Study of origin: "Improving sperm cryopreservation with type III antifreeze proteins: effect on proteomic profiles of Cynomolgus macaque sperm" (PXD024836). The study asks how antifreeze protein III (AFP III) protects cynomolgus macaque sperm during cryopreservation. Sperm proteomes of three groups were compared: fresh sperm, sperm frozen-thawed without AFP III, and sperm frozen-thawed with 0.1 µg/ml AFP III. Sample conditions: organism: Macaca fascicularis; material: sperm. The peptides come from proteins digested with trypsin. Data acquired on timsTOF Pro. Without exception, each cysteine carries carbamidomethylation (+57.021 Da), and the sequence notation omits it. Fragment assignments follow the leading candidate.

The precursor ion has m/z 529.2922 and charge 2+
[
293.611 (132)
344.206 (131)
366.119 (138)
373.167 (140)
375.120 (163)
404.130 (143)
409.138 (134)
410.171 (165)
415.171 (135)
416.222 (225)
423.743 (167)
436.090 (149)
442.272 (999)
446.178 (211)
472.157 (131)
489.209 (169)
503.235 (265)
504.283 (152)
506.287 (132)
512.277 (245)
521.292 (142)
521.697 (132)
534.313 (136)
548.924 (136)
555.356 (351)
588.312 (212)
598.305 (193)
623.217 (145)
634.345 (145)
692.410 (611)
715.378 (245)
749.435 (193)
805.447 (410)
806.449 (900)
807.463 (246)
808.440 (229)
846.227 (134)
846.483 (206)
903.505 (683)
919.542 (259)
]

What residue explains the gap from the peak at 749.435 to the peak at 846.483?
The residue matching the gap of 97.048 is proline (P), residue mass 97.053.

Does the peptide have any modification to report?
Modifications to report: none.

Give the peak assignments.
{"442.272": "y4", "555.356": "y5 +L", "692.410": "y6 +H", "749.435": "y7 +G", "846.483": "y8 +P", "423.743": "y8++", "903.505": "y9 +G", "503.235": "b6", "715.378": "b8 +LV", "598.305": "b7-H2O", "504.283": "internal PGHLV"}

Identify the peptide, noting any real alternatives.
GPGPGHLVPAR
Assignment confidence: high
Lower-ranked matches: none

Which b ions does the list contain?
b6 and b8.

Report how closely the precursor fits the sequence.
The calculated value is m/z 529.2987, and the resulting error is -12.3 ppm.

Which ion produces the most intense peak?
Ion y4 is the peak at m/z 442.272: the last 4 residues (VPAR), charge 1+.

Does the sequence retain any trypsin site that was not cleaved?
None present.